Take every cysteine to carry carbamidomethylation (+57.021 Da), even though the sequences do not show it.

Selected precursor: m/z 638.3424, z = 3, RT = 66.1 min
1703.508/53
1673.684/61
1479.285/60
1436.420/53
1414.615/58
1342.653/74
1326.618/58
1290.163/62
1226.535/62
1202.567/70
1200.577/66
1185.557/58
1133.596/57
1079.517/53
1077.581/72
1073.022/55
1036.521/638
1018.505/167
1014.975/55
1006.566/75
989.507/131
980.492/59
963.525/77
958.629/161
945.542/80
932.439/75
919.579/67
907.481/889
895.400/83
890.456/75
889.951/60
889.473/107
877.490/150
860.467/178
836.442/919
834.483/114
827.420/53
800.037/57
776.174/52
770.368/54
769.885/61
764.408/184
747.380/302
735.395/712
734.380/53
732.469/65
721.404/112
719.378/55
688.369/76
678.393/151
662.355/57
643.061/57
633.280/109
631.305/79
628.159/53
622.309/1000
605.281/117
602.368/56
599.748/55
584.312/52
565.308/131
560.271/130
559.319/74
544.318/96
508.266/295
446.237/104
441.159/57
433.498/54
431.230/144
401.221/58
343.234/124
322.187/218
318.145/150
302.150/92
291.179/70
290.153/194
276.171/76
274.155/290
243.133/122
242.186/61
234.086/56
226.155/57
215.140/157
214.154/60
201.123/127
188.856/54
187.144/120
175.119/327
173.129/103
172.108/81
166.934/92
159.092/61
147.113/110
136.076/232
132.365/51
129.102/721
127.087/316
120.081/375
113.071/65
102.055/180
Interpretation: (carb)-KFKPGYLEATLNWFR (0.95)
Modified residues: carbamylation on the N-terminus
Formula: C92H133N23O22
Precursor mass error: +3.0 ppm
Protein's organism: Homo sapiens
Peak annotations:
622.309 y4
836.442 y6
907.481 y7
735.395 y5
1036.521 y8
120.081 immonium F
175.119 y1
747.380 b6-17
508.266 y3
136.076 immonium Y
322.187 y2
764.408 b6
102.055 immonium E
860.467 b7-17
1018.505 y8-18
215.140 int. TL
318.145 int. PGY
877.490 b7
431.230 int. PGYL
989.507 b8-17
560.271 int. PGYLE
243.133 int. LE
187.144 int. TL-28
605.281 y4-17
889.473 y7-18
446.237 int. KPGY
302.150 b2-17
172.108 b1
631.305 int. PGYLEA
276.171 int. FK
890.456 y7-17
1077.581 b9
291.179 a2
159.092 immonium W
226.155 int. KP

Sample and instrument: Derived from Homo sapiens. Sample conditions: clinical group: histologically normal; time: adult; material: CD4+ T cells; extract: SDS-PAGE gel protein fractionation; method: gel fractionation, LTQ Orbitrap Velos; fraction: 23. The sample was digested using trypsin. Fragmentation was done with HCD.